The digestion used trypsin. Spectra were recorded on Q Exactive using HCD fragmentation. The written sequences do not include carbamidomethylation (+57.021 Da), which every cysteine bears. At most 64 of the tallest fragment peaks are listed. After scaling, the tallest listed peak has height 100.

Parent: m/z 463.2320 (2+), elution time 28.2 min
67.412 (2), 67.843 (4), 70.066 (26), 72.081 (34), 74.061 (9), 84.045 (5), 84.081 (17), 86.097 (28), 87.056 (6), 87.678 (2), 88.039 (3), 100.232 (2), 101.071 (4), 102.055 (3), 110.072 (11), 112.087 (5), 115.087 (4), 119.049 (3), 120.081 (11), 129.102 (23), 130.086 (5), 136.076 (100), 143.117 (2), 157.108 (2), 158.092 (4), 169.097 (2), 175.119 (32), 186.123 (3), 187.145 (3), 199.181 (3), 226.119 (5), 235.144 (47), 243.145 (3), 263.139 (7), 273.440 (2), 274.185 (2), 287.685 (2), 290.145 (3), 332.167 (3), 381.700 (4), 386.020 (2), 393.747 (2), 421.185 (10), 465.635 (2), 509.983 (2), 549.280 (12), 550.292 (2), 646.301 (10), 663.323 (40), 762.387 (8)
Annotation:
136.076  imm(Y)
235.144  a2
663.323  y5
72.081  imm(V)
175.119  y1
84.081  imm(K-NH3)
549.280  y4
421.185  y3
646.301  y5-NH3
762.387  y6
263.139  b2
87.056  imm(N)
112.087  imm(R-NH3)
158.092  y1-NH3
381.700  y6 2+
88.039  imm(D)
332.167  y5 2+
243.145  internal NK
290.145  y2
157.108  y1-H2O
Peptide matches:
  YVNKMDR (almost certain)
PTMs: none; Elemental formula: C39H64N12O12S; Calculated monoisotopic mass: 924.4487 Da; Error: +0.8 ppm; Bonds covered: 6 of 6; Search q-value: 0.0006; Observed mass: 924.449 Da; Termini: one end was not made by the enzyme; Order taken from the database: none